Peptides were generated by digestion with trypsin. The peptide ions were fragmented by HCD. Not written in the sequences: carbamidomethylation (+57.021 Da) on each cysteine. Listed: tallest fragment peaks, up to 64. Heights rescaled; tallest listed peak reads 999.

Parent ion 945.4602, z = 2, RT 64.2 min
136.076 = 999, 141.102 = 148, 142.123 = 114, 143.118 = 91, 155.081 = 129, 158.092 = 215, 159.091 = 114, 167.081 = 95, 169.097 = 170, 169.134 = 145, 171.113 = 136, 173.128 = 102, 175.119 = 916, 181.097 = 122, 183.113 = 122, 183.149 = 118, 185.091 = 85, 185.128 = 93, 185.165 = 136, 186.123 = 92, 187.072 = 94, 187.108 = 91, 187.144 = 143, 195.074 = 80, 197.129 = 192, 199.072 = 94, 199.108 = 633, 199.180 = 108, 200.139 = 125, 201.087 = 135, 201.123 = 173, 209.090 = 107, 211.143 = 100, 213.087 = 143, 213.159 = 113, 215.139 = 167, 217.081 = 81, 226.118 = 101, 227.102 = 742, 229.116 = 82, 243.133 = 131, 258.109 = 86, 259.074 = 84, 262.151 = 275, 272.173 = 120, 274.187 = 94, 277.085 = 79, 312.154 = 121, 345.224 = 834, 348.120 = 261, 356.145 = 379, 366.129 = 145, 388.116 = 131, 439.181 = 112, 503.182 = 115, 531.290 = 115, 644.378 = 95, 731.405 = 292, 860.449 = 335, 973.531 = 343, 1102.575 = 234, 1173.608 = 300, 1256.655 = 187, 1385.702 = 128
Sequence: LTPEEM[+15.9949]AEIESLADAVR (0.99)
PTMs: oxidation on M6
Calculated monoisotopic mass: 1888.9088 Da
Error: -1.6 ppm
Explained intensity: 42%
Backbone bonds with an ion: 11 of 16
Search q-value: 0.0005
Observed mass: 1888.906 Da
Residues whose order the peaks leave open: L1-T2, P3-M6, A13-D14
Ion assignments: 158.09 [y1-NH3]; 175.12 [y1]; 187.14 [a2]; 197.13 [b2-H2O]; 215.14 [b2]; 258.11 [internal ADA]; 274.19 [y2]; 345.22 [y3]; 348.12 [internal EM[+15.9949]A]; 356.15 [internal PEE]; 503.18 [internal PEEM[+15.9949]]; 531.29 [y5]; 644.38 [y6]; 731.41 [y7]; 860.45 [y8]; 973.53 [y9]; 1102.58 [y10]; 1173.61 [y11]; 1256.66 [y12-CH4SO]